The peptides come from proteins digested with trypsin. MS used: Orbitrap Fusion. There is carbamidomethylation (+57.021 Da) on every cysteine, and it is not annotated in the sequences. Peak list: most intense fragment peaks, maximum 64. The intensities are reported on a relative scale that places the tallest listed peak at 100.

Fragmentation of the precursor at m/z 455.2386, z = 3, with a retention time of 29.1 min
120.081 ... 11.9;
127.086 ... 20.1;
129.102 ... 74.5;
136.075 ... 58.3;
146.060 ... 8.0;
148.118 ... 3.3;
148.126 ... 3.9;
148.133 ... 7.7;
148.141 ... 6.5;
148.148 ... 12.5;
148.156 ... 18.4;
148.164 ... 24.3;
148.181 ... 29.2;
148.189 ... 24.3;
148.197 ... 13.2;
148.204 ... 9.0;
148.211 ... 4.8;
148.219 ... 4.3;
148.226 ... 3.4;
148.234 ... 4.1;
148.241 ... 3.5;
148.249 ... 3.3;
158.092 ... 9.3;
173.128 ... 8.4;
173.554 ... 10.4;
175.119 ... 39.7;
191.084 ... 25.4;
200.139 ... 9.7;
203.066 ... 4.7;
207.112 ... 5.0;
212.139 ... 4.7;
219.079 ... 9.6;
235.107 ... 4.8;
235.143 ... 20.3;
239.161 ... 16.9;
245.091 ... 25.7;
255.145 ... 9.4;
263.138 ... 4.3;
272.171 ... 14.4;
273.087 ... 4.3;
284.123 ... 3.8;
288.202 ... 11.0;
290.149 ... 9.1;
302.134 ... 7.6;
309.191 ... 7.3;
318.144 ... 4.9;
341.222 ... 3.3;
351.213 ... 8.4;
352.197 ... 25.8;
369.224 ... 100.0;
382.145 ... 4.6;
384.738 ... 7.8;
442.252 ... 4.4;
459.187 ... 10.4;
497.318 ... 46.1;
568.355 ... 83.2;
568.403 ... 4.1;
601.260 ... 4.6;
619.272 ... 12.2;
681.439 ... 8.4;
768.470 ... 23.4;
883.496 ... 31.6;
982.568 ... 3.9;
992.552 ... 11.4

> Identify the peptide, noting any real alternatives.
  M[Oxidation]AYVDSIAKPPR - almost certain, 99%

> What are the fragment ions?
136.075 -> imm(Y), 158.092 -> y1-17, 175.119 -> y1, 191.084 -> a2, 200.139 -> AK internal, 203.066 -> DS internal, 207.112 -> AY-28 internal, 219.079 -> b2, 235.107 -> AY internal, 235.143 -> YV-28 internal, 255.145 -> y2-17, 263.138 -> YV internal, 272.171 -> y2, 284.123 -> VDS-18 internal, 302.134 -> VDS internal, 318.144 -> b3-64, 341.222 -> y6^2, 351.213 -> y3-18, 352.197 -> y3-17, 369.224 -> y3, 382.145 -> b3, 384.738 -> y7^2, 442.252 -> y8^2, 497.318 -> y4, 568.355 -> y5, 619.272 -> b6-64, 681.439 -> y6, 768.470 -> y7, 883.496 -> y8, 982.568 -> y9

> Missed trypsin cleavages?
None were missed.

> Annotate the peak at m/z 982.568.
m/z 982.568 represents y9, namely the last 9 residues (VDSIAKPPR), charge 1+.